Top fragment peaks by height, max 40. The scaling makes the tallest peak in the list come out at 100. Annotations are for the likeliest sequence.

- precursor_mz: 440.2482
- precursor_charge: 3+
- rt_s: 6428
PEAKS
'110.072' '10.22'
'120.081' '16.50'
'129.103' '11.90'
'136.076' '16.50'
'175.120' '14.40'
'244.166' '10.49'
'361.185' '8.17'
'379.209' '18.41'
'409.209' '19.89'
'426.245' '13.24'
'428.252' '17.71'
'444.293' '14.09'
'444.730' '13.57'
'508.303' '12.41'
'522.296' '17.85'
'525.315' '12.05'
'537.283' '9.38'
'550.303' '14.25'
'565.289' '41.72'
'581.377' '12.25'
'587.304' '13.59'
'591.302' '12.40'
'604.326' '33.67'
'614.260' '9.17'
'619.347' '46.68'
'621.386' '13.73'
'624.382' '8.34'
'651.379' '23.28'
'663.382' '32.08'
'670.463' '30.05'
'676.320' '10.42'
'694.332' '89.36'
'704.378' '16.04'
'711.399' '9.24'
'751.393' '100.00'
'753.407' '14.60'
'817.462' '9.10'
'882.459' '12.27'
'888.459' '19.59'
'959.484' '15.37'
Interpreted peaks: 409.209: y(3)+ +FDK | 522.296: y(4)+ +L | 619.347: y(5)+ +P | 587.304: b(5)+ | 129.103: y(1)-H2O+ | 120.081: imm F
Best match: IKESELPLFDK, 0.90
Modifications: none; Chemical formula: C61H99N13O19; Error: +3.6 ppm; Share of listed intensity explained: 15%; Backbone bonds with an ion: 4 of 10; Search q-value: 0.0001; Source protein: SAG-related sequence SRS16E (BN1205_011260, B9QID4); Location: 171-181; Precursor neutral mass: 1317.723 Da

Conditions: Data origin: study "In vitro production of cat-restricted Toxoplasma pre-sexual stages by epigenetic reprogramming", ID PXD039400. The study's record names Homo sapiens and Toxoplasma gondii RH. Conditions of this sample: strain: RH AP2XII-1 mAID / AP2XI-2 mAID; material: infected human foreskin fibroblast cells; genotype: AP2XII-1 and AP2XI-2 conditional double knockdown (auxin-inducible degron); treatment: indole-3-acetic acid (AP2 depletion); time: 48 h; medium: DMEM with 10% fetal bovine serum. Cleavage enzyme: trypsin. Instrument of acquisition: Q Exactive HF.